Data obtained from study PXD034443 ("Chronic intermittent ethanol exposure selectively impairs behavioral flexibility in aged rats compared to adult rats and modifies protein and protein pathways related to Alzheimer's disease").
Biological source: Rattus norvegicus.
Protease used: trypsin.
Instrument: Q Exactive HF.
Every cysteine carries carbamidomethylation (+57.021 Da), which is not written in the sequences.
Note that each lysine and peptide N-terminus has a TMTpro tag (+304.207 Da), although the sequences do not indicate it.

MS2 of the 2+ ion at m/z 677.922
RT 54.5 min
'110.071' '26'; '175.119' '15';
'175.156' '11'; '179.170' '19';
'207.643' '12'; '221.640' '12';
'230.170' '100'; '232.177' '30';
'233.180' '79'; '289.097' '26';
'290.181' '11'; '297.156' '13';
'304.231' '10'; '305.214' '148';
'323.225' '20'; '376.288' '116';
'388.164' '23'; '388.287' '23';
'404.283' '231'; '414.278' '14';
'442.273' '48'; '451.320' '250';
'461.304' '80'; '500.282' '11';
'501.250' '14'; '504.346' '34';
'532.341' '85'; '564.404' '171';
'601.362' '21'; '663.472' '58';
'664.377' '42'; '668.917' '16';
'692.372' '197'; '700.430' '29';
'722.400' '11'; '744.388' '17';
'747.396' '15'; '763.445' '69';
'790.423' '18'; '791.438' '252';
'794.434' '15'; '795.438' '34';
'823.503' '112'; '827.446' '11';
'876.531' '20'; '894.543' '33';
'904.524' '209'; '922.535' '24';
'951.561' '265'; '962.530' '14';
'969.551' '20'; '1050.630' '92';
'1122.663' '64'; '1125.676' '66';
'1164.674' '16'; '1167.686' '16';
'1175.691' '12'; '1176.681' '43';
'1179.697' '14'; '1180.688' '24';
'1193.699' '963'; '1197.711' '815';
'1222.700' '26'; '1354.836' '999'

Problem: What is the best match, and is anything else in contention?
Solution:
- VGACVLK, probability 0.99

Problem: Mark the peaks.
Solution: 1354.836 (parent+), 951.561 (y6+), 791.438 (b5+), 451.320 (y1+), 404.283 (b1+), 904.524 (b6+), 692.372 (b4+), 564.404 (y2+), 305.214 (intact tag), 376.288 (a1+), 823.503 (y4+), 532.341 (b3+), 461.304 (b2+), 763.445 (a5+), 663.472 (y3+), 664.377 (a4+), 504.346 (a3+), 894.543 (y5+), 289.097 (internal GAC), 388.164 (internal GACV), 876.531 (a6+), 668.917 (parent-H2O++)